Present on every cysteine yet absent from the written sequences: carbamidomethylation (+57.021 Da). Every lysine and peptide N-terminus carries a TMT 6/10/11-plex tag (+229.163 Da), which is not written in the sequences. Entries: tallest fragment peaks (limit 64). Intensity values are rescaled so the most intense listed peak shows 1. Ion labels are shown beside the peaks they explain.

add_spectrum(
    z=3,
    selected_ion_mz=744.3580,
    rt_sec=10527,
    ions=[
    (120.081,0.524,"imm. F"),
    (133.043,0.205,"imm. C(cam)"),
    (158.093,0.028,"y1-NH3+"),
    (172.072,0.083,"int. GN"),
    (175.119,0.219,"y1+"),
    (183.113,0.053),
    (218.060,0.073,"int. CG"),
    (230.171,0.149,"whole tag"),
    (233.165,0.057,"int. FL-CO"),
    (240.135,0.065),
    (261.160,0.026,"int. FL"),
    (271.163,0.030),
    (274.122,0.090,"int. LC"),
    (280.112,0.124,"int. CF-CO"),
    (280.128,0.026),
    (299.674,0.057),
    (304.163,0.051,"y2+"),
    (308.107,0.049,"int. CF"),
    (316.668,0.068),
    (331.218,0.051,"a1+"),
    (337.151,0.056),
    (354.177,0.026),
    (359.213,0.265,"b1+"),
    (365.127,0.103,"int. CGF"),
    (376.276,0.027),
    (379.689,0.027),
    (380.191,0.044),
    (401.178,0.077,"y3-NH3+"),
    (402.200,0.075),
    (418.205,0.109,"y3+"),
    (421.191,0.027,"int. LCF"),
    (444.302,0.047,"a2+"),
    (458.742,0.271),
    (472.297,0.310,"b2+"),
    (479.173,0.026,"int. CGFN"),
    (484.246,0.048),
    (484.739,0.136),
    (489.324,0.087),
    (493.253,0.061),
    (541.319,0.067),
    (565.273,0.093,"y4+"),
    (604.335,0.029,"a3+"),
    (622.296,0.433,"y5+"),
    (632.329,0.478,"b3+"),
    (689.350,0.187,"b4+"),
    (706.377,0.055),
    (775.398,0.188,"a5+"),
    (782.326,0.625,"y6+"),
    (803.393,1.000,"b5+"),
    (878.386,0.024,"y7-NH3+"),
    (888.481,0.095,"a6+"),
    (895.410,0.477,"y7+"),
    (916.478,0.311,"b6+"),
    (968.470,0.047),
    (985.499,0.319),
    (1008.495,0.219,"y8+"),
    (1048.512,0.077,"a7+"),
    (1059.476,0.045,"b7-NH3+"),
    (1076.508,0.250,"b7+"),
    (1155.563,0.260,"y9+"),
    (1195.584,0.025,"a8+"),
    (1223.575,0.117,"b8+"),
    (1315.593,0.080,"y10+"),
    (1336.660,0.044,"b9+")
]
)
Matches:
  ELCGNLCFLLCGFNER [99%]
Modifications: only the fixed ones
Chemical formula: C93[13C]4H152N25[15N]O28S3
Precursor mass error: -0.6 ppm
Intensity explained: 83%
Bonds covered: 15 of 15
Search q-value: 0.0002
Source protein: Lysosomal acid lipase/cholesteryl ester hydrolase (LIPA, P38571)

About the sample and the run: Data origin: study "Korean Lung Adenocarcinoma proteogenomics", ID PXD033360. The sample analysed here came from Homo sapiens. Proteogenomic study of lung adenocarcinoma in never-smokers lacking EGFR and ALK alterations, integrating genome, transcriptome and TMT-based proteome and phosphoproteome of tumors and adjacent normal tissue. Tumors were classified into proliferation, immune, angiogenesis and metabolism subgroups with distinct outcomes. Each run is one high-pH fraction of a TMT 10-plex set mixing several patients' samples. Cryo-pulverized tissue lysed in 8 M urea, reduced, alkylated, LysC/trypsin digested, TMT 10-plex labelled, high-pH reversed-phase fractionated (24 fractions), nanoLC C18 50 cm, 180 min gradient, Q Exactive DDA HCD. Sample details: material: lung tissue; clinical group: never-smoker lung adenocarcinoma without EGFR or ALK alteration; extract: tryptic peptides, high-pH reversed-phase fraction, global proteome; fraction: 13. Enzyme used for proteolysis: trypsin. Instrument used: Q Exactive. Fragmentation used: HCD.